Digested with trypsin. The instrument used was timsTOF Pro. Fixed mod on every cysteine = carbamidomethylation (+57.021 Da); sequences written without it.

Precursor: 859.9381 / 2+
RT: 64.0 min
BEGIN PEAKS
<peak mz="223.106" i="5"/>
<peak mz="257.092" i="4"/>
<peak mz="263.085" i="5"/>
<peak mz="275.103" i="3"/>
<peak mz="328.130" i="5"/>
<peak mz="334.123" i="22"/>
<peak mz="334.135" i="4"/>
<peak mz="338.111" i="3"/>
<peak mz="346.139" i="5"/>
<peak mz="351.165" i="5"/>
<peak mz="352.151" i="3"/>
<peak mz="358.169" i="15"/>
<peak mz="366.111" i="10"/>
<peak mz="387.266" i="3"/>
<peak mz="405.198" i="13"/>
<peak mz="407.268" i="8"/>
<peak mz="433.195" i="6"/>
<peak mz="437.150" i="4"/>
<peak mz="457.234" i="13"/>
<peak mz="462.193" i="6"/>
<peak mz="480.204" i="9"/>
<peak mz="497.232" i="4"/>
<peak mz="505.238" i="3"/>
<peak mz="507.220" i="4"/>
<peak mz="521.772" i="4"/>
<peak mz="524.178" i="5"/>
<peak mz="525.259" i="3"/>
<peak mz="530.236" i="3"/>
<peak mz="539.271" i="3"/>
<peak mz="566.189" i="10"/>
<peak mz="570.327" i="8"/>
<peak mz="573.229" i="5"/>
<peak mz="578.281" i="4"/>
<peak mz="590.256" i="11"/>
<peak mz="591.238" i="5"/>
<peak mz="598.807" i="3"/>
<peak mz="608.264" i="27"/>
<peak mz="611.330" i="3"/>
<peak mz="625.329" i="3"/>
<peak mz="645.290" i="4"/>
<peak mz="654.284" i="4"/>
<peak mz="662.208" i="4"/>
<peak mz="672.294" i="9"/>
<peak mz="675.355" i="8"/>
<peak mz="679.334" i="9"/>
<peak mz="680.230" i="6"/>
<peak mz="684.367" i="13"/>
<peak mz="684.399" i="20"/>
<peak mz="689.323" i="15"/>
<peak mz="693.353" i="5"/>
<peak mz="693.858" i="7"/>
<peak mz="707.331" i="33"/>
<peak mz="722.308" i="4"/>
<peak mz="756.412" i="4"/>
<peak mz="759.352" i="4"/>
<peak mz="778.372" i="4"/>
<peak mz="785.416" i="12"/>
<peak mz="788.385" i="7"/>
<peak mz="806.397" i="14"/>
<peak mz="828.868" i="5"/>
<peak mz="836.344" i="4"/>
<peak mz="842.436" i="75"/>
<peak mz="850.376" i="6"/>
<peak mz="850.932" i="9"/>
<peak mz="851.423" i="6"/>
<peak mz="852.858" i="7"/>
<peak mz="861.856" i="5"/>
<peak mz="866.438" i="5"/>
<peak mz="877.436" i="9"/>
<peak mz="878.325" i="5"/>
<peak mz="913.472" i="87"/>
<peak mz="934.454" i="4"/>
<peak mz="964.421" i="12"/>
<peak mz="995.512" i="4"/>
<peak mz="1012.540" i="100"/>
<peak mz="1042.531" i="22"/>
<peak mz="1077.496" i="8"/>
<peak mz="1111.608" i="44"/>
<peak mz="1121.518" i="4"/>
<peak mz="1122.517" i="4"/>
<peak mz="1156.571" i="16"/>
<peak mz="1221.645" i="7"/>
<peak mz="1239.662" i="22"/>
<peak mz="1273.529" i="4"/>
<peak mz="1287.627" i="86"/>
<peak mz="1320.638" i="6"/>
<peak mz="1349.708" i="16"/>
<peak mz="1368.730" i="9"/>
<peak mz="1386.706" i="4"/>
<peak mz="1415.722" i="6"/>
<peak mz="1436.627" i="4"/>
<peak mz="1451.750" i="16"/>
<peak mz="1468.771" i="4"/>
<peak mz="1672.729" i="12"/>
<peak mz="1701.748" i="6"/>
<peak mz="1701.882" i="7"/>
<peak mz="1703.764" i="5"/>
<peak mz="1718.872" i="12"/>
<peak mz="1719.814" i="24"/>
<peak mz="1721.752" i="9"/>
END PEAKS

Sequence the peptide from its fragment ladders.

The 2+ precursor at m/z 859.9381 corresponds to a neutral mass of 1717.862 Da.

y series, read from the C-terminus, starting from water plus a proton (19.018):
y ion 570.327: +551.309 = unidentified residues
y ion 684.367: +114.040 = N
y ion 785.416: +101.049 = T
y ion 842.436: +57.020 = G
y ion 913.472: +71.036 = A
y ion 1012.540: +99.068 = V
y ion 1111.608: +99.068 = V
y ion 1239.662: +128.054 = Q
y ion 1468.771: +229.109 = possibly Q + T
From the last y ion to the intact peptide (MH+): 250.10 = possibly S + Y

In the b series, reading runs from the N-terminus and begins at a proton (1.007):
b ion 352.151: +351.144 = unidentified residues
b ion 480.204: +128.053 = Q
b ion 608.264: +128.060 = Q
b ion 707.331: +99.067 = V
b ion 806.397: +99.066 = V
b ion 877.436: +71.039 = A
b ion 934.454: +57.018 = G

From b 352.151, y 1468.771 and the neutral mass: 101.05 = T

Reading, N- to C-terminus: [gap 250.10]TQQVVAGTN[gap 551.309] (unresolved stretches are given as masses).

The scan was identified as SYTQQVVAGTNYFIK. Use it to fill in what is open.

250.10: SY, 250.095 by calculation
551.309: YFIK, 551.311 by calculation
Its calculated mass is 1717.868 Da, and the precursor gives 1717.862.

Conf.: 99%
Peak labels:
mz,ion
223.11,a2
334.14,b3-H2O
352.15,b3
358.17,internal TQQ
457.23,internal TQQV
462.19,b4-H2O
480.20,b4
570.33,y4
590.26,b5-H2O
591.24,b5-NH3
608.26,b5
611.33,y11-H2O++
675.36,y12-H2O++
679.33,a6
684.37,y5
689.32,b6-H2O
707.33,b6
785.42,y6
788.39,b7-H2O
806.40,b7
842.44,y7
850.93,p-H2O++
851.42,p-NH3++
877.44,b8
913.47,y8
934.45,b9
995.51,y9-NH3
1012.54,y9
1111.61,y10
1221.65,y11-H2O
1239.66,y11
1349.71,y12-H2O
1451.75,y13-NH3
1468.77,y13
1718.87,p
Likely also present: MMAVPLLQNSECAQK, charge 2, m/z 860.41; its peaks: b2 263.09, b3 334.12, y6 722.31, b7 756.41, y9 1077.50, y11 1287.63